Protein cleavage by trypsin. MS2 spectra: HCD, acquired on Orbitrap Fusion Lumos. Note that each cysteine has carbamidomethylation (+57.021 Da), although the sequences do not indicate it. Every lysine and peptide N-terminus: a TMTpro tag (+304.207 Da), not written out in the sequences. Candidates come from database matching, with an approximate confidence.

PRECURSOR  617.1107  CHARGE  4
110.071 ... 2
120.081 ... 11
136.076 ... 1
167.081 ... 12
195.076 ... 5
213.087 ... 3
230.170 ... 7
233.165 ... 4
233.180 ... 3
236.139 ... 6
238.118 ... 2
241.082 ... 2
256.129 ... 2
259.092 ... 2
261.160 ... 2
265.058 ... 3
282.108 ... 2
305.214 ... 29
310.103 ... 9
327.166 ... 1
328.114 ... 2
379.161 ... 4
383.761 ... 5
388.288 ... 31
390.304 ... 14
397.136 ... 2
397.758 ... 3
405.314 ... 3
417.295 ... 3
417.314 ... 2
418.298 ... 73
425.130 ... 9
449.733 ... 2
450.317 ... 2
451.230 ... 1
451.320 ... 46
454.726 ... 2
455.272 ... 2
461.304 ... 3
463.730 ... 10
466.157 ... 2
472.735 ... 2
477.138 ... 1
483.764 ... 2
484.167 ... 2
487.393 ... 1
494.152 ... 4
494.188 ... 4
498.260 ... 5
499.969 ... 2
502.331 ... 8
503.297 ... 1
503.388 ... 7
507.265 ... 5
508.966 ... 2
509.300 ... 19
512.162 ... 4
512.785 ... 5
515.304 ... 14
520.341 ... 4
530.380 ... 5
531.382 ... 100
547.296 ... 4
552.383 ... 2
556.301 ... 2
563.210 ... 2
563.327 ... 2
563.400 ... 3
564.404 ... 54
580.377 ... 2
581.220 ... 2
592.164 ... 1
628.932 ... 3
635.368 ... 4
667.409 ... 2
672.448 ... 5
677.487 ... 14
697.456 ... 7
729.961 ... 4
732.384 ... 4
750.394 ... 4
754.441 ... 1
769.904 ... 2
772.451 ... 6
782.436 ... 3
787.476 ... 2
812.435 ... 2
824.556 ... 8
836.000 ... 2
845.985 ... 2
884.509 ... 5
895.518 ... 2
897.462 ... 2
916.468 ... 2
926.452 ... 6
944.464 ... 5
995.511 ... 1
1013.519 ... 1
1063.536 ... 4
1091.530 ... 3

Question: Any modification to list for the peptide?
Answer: Yes, the peptide carries phosphorylation on S4.

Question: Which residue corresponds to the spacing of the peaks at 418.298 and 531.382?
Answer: The distance between the peaks is 113.084, which fits the residue mass of leucine or isoleucine (L/I), 113.084.

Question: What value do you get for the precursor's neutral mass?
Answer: 2464.414 Da [(m/z − 1.00728) × 4].

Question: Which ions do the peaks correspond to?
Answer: 451.320 (y1+); 564.404 (y2+); 677.487 (y3+); 824.556 (y4+); 628.932 (y5++); 672.448 (y6++); 729.961 (y7++); 787.476 (y8++); 836.000 (y9++); 512.785 (y12++++); 418.298 (b1+); 531.382 (b2+); 697.456 (b4-H3PO4+); 772.451 (b9-H3PO4++); 812.435 (b9-H2O++); 845.985 (b10-H3PO4++); 390.304 (a1+); 503.388 (a2+); 213.087 (internal PD); 233.165 (internal FL-CO); 261.160 (internal FL); 265.058 (internal PS[Phospho]); 328.114 (internal PDD); 477.138 (internal PS[Phospho]PD); 502.331 (internal SK-H2O); 520.341 (internal SK); 552.383 (internal KF-CO); 580.377 (internal KF); 592.164 (internal PS[Phospho]PDD); 635.368 (internal DSK); 667.409 (internal SKF); 750.394 (internal DDSK); 782.436 (internal DSKF); 120.081 (imm F); 305.214 (tag ion)

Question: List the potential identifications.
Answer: IIPS[Phospho]PDDSKFLLK [0.99]